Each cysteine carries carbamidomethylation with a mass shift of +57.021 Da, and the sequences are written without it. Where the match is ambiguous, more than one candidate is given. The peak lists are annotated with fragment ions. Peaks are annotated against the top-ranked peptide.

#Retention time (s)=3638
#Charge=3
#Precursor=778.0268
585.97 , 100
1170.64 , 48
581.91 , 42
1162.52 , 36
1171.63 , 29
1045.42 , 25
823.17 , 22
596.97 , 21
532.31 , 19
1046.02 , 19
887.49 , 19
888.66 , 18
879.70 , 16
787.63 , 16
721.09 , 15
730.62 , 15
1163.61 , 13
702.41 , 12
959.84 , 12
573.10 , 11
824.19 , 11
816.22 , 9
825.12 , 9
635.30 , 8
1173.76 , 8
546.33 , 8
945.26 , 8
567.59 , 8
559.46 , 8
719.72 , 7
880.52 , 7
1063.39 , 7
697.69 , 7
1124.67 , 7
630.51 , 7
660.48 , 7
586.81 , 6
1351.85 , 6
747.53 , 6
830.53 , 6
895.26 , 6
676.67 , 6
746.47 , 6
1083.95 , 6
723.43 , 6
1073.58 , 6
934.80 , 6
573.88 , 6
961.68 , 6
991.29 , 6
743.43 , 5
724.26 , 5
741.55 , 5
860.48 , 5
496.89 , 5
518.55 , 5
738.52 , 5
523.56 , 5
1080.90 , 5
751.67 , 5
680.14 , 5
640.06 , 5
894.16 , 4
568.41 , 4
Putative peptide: no reliable match
Observed mass: 2331.059 Da

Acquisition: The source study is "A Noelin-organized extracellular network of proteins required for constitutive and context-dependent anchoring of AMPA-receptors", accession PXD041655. Species in the dataset: Mus musculus and Rattus norvegicus. Proteolytic enzyme: trypsin. Fragmentation was carried out by CID. Fragment tolerance: 0.5 m/z.